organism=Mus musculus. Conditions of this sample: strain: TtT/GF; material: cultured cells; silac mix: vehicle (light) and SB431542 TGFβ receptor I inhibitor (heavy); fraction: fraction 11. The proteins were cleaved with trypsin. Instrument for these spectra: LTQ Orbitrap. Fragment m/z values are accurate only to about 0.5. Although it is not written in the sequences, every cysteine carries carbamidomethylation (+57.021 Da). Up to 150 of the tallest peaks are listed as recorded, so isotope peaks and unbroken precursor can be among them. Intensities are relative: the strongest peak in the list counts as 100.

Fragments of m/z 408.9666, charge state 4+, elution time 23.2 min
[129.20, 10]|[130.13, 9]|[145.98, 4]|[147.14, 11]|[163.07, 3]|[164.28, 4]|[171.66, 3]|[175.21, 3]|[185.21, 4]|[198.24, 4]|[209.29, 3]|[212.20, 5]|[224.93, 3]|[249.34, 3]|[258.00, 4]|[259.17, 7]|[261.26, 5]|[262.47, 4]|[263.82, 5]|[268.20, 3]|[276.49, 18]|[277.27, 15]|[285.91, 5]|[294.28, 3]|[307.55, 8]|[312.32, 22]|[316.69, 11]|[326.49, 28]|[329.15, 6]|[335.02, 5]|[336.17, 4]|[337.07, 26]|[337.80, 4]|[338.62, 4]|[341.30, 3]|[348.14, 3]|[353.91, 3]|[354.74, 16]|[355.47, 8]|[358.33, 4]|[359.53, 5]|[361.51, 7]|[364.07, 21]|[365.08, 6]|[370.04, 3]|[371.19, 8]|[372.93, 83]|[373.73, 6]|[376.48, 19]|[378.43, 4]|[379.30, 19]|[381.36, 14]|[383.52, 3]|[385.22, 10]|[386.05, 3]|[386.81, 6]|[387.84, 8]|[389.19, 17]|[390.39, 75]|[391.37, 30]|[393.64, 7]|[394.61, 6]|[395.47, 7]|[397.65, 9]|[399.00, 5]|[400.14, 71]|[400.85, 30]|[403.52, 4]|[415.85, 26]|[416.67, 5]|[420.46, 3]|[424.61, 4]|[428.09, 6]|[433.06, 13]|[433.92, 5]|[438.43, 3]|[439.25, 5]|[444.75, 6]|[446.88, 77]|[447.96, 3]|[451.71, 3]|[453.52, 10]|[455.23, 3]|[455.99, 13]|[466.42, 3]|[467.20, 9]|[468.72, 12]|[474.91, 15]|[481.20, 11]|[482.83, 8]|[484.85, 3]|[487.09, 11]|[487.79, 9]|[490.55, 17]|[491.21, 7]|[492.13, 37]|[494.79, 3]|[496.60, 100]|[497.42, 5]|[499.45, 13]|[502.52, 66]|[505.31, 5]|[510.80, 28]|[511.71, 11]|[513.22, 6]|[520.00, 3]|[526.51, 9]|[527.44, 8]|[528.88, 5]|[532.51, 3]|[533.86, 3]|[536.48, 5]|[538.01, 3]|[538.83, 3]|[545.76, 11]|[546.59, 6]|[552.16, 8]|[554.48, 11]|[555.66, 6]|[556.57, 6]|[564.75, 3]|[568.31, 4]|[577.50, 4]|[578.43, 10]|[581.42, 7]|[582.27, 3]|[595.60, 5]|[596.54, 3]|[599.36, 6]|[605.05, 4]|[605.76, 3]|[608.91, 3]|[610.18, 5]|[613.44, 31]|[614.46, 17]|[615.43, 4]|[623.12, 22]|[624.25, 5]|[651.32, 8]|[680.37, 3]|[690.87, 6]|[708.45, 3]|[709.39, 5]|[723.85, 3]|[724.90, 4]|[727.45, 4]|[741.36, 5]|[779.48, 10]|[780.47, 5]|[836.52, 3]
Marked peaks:
147.14	y1
389.19	y3
526.51	y4
613.44	y5
492.13	y9^2+
294.28	b2
651.32	b5
326.49	b5^2+
708.45	b6
354.74	b6^2+
779.48	b7
390.39	b7^2+
446.88	b8^2+
510.80	b9^2+
554.48	b10^2+
623.12	b11^2+
496.60	b13^3+
129.20	y1-18
780.47	b7 isotope
Peptide: HREEVGALQSHIEK
Assignment confidence: high
Modified residues: none
Elemental formula: C69H113N23O23
Matched intensity: 31%
From protein: GRIP and coiled-coil domain-containing protein 1 (Gcc1, Q9D4H2)
Position in protein: 698-711
Residues whose order the peaks leave open: H1-R2, E3-V5, I12-E13